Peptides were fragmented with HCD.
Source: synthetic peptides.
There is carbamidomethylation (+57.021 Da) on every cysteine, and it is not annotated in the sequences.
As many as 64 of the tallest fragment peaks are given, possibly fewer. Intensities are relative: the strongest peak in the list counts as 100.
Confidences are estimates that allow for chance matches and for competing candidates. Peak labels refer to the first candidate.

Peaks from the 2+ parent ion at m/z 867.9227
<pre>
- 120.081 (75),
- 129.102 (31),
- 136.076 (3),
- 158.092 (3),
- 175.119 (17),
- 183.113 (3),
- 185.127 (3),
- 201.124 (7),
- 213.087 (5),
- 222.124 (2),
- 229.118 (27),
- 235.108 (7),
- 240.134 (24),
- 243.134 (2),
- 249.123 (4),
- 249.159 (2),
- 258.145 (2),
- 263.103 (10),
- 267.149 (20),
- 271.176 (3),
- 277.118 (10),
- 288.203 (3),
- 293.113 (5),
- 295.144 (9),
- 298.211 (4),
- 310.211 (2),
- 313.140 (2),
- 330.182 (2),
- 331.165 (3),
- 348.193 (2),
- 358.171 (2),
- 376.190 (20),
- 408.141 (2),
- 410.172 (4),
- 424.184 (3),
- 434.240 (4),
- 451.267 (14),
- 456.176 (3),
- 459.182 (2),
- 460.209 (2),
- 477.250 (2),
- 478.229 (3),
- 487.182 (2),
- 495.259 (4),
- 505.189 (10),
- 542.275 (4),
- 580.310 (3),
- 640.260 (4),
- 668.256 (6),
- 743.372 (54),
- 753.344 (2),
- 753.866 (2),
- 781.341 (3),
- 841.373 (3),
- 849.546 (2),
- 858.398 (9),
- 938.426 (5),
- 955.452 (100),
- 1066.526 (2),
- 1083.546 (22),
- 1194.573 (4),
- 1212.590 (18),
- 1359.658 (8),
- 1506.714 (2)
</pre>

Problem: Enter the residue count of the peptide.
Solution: 13 residues long.

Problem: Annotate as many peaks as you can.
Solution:
120.081,imm F
136.076,imm Y
158.092,y1-NH3
175.119,y1
201.124,a2
213.087,int PD
229.118,b2
235.108,int DF-CO
240.134,int EK-H2O
249.123,int FE-CO
258.145,int EK
263.103,int DF
267.149,int FF-CO
271.176,y2-NH3
277.118,int FE
288.203,y2
293.113,int YE
295.144,int FF
348.193,a3
376.190,b3
408.141,int DYE
410.172,int DFF
424.184,int FFE
434.240,y3-NH3
451.267,y3
456.176,int YEY
478.229,y7 2+
505.189,int PDYE
542.275,y8 2+
580.310,y4
668.256,int PDYEY
743.372,y5
753.866,y11 2+
781.341,int PDYEYL
841.373,y6-NH3
858.398,y6
938.426,y7-NH3
955.452,y7
1066.526,y8-NH3
1083.546,y8
1194.573,y9-H2O
1212.590,y9
1359.658,y10
1506.714,y11

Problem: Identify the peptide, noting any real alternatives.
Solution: LDFFEKPDYEYLR
Certainty: near certain